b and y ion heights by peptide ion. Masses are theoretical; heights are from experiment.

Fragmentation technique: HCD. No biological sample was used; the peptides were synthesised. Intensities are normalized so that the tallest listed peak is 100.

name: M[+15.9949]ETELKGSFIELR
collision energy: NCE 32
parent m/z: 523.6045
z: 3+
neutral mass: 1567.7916
Peak m/z,intensity,Annotation
1062.631,7,y9
1039.476,2,b9
949.547,18,y8
892.408,2,b8
821.452,100,y7
764.430,19,y6
711.385,13,y12 2+
677.398,31,y5
646.864,41,y11 2+
620.260,3,b5
596.340,9,y10 2+
531.819,21,y9 2+
530.330,54,y4
507.176,5,b4
475.277,29,y8 2+
417.246,62,y3
382.719,1,y6 2+
378.133,4,b3
339.203,3,y5 2+
288.203,51,y2
277.085,15,b2
265.668,5,y4 2+
175.119,26,y1
$$$$

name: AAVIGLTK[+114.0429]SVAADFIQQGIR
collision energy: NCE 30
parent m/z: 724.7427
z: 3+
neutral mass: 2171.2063
Peak m/z,intensity,Annotation
1311.727,4,b13
1304.696,26,y12
1217.664,22,y11
1118.595,56,y10
1054.625,7,b10
1047.558,58,y9
1015.573,5,y18 2+
976.521,61,y8
966.039,30,y17 2+
955.557,9,b9
909.497,37,y16 2+
880.986,9,y15 2+
861.494,42,y7
824.444,22,y14 2+
773.920,13,y13 2+
714.426,56,y6
656.367,6,b13 2+
626.387,6,b7
601.342,93,y5
525.340,11,b6
473.283,26,y4
431.251,6,y7 2+
412.255,17,b5
355.234,14,b4
345.224,26,y3
288.203,5,y2
242.150,100,b3
175.119,24,y1
143.081,21,b2
$$$$

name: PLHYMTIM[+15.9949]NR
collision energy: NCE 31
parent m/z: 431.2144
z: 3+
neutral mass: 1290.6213
Peak m/z,intensity,Annotation
944.433,9,y7
781.370,11,y6
743.354,18,b6
650.329,56,y5
642.307,18,b5
597.792,1,y9 2+
549.281,41,y4
541.250,6,y8 2+
511.266,56,b4
436.197,100,y3
348.203,73,b3
325.668,1,y5 2+
321.657,6,b5 2+
289.162,27,y2
275.144,5,y4 2+
256.137,12,b4 2+
218.602,2,y3 2+
211.144,4,b2
175.119,26,y1
174.605,1,b3 2+
$$$$

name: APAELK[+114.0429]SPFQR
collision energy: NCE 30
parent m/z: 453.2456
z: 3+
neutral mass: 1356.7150
Peak m/z,intensity,Annotation
1118.595,1,y8
989.553,3,y7
876.469,9,y6
811.431,2,b7
724.399,2,b6
643.846,8,y10 2+
634.331,60,y5
595.320,4,y9 2+
547.299,100,y4
495.280,10,y7 2+
482.261,9,b5
450.246,21,y3
438.738,5,y6 2+
406.219,2,b7 2+
369.177,9,b4
362.703,2,b6 2+
317.669,5,y5 2+
303.178,11,y2
274.153,29,y4 2+
240.134,5,b3
175.119,9,y1
169.097,19,b2
$$$$

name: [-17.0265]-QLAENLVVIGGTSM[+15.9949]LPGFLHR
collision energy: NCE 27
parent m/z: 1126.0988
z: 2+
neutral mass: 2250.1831
Peak m/z,intensity,Annotation
1599.868,6,y15
1500.799,22,y14
1401.731,26,y13
1288.647,44,y12
1231.625,11,y11
1178.642,1,b12
1174.604,4,y10
1073.556,6,y9
1020.572,2,b10
986.524,2,y8
978.522,2,y18 2+
963.551,9,b9
914.001,3,y17 2+
856.979,3,y16 2+
850.467,31,b8
839.489,5,y7
800.437,5,y15 2+
751.398,61,b7
750.903,4,y14 2+
726.405,30,y6
701.369,3,y13 2+
652.330,100,b6
629.352,2,y5
572.330,1,y4
539.246,30,b5
425.262,6,y3
425.203,5,b4
312.178,8,y2
296.160,3,b3
175.119,8,y1
$$$$

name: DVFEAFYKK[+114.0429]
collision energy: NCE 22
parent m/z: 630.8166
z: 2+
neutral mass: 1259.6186
Peak m/z,intensity,Annotation
1046.531,48,y7
899.462,53,y6
872.383,9,b7
770.420,95,y5
709.319,15,b6
699.382,71,y4
573.303,7,y8 2+
562.251,31,b5
552.314,38,y3
523.769,100,y7 2+
491.214,37,b4
389.251,17,y2
362.171,32,b3
261.156,21,y1
215.103,35,b2
$$$$